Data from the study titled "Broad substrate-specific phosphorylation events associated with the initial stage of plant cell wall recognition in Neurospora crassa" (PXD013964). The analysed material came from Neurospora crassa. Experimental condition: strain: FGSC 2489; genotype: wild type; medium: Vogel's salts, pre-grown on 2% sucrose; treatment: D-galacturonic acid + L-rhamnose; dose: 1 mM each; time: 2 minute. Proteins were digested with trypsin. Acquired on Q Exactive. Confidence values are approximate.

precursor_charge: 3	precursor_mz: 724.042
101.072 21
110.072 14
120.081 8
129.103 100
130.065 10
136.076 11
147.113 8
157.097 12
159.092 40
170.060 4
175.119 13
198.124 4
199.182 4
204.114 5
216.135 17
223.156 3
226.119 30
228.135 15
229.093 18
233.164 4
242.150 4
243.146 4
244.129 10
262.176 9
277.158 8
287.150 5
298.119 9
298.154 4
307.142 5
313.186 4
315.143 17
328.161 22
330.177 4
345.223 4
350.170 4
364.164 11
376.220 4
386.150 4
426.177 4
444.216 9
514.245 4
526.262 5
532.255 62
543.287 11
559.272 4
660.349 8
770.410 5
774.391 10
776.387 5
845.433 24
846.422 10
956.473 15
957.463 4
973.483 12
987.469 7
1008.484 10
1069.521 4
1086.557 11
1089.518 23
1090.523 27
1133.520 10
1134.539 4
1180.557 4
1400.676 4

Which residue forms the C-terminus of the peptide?
Lysine, K.

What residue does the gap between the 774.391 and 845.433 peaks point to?
A residue mass of 71.037, that of alanine (A), matches the observed gap of 71.042.

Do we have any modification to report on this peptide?
Yes, this peptide carries carbamidomethylation on C18.

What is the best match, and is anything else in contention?
SKNNVVQWQLQANKPAGC[+57.0215]K, probability 99%

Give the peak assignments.
147.113 y1, 307.142 y2, 364.164 y3, 532.255 y5, 660.349 y6, 774.391 y7, 845.433 y8, 973.483 y9, 1086.557 y10, 216.135 b2, 330.177 b3, 444.216 b4, 543.287 b5, 770.410 b7, 129.103 y1-H2O, 956.473 y9-NH3, 198.124 b2-H2O, 526.262 b5-NH3, 226.119 internal-PAG, 313.186 internal-NVV, 328.161 internal-NNV, 386.150 internal-PAGC[+57.0215], 101.072 immonium Q, 159.092 immonium W